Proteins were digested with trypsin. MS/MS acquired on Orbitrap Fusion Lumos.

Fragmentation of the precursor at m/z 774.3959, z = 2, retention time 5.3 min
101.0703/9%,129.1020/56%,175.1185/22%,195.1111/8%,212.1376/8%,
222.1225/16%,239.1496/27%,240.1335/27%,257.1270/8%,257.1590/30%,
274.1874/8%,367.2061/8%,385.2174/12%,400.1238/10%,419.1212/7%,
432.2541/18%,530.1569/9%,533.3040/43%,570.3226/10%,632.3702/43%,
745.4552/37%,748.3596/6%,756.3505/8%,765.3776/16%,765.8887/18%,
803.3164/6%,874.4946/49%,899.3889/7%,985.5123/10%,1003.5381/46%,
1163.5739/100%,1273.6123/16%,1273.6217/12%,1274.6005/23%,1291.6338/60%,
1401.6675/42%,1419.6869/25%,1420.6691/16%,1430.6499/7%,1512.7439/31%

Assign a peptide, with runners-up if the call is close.
KQQC(+57.02)EELVTGTVR
ID confidence: 0.99

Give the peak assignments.
101.0703 [Q immonium], 175.1185 [y(1)], 239.1496 [b(2)-H2O], 240.1335 [b(2)-NH3], 257.1590 [b(2)], 274.1874 [y(2)], 367.2061 [b(3)-H2O], 385.2174 [b(3)], 419.1212 [C(+57.02)EE internal], 432.2541 [y(4)], 533.3040 [y(5)], 632.3702 [y(6)], 745.4552 [y(7)], 765.3776 [prec-H2O 2+], 765.8887 [prec-NH3 2+], 874.4946 [y(8)], 899.3889 [b(7)-NH3], 1003.5381 [y(9)], 1163.5739 [y(10)], 1273.6217 [y(11)-H2O], 1274.6005 [b(11)], 1291.6338 [y(11)], 1401.6675 [y(12)-H2O], 1419.6869 [y(12)]

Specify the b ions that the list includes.
b2, b3 and b11.

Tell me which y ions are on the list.
y1, y2, y4, y5, y6, y7, y8, y9, y10, y11 and y12.

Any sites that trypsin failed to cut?
After K1; 1 in total.